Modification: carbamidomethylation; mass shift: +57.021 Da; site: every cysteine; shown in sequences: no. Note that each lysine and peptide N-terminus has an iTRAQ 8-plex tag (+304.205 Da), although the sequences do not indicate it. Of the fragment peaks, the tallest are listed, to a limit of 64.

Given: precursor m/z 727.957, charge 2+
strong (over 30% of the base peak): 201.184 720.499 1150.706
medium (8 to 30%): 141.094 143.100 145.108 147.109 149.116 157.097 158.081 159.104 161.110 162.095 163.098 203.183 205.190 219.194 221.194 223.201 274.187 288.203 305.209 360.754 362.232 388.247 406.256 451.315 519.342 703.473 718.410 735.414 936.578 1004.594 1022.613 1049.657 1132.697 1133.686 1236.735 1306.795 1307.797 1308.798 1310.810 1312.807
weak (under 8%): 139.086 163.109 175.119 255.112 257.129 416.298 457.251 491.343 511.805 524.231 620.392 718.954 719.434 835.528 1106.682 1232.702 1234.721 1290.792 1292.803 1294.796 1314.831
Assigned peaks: 451.315 = y1 +K | 720.499 = y3 +LR | 835.528 = y4 +D | 936.578 = y5 +T | 1049.657 = y6 +L | 406.256 = b1 +T | 519.342 = b2 +L | 620.392 = b3 +T | 735.414 = b4 +D | 1004.594 = b6 +LR | 703.473 = y3-NH3 | 491.343 = a2 | 718.954 = precursor-H2O^2 | 719.434 = precursor-NH3^2 | 305.209 = whole tag
Matches: {"TLTDLRK": 0.98}
Mods: only the fixed ones
Theoretical neutral mass: 1453.9078 Da
Share of listed intensity explained: 29%
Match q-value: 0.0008
Protein's organism: Phaeodactylum tricornutum
Observed mass: 1453.899 Da

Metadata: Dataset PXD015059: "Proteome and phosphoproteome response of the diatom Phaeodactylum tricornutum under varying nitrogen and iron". The biological material was derived from Phaeodactylum tricornutum. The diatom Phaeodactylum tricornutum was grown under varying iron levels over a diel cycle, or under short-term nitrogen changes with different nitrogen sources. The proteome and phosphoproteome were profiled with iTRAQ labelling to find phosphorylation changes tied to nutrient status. Digestion protease: trypsin. For these measurements the instrument was LTQ Orbitrap Velos.